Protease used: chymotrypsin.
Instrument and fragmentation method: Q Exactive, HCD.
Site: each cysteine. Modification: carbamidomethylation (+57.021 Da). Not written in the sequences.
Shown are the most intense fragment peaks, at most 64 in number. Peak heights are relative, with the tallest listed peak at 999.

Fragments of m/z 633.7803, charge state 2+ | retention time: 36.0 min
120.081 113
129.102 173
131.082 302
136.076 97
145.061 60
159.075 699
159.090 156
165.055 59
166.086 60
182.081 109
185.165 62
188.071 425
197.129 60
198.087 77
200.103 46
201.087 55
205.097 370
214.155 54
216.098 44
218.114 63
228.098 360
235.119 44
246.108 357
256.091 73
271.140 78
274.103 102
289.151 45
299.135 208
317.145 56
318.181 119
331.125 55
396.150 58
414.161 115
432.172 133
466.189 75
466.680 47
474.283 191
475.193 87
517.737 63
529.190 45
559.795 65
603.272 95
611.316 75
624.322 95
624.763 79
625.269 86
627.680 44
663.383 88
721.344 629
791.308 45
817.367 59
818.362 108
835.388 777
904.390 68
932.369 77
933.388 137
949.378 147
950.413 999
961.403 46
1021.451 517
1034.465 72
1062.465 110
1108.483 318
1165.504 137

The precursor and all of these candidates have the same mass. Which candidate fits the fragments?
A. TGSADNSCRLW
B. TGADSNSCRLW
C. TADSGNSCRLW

A

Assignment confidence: firm, 99%
Fragment matches: y1 +W = 205.10, y2 +L = 318.18, y3 +R = 474.28, y5 +SC = 721.34, y6 +N = 835.39, y7 +D = 950.41, y8 +A = 1021.45, y9 +S = 1108.48, y10 +G = 1165.50, b2 +TG = 159.08, b3 +S = 246.11, b4 +A = 317.15, b5 +D = 432.17, b9 = 949.38, b9^2 = 475.19, b10 +L = 1062.47, y6-NH3 = 818.36, y7-NH3 = 933.39, b3-H2O = 228.10, b4-H2O = 299.14, b5-H2O = 414.16, b6-NH3 = 529.19, b9-H2O^2 = 466.19, b9-NH3^2 = 466.68, a2 = 131.08, a3 = 218.11, a4 = 289.15, a10 = 1034.47, precursor-NH3^2 = 625.27, internal-GS = 145.06, internal-GSA-H2O = 198.09, internal-GSA = 216.10, internal-SAD-H2O = 256.09, internal-SAD = 274.10, internal-GSAD = 331.13, immonium W = 159.09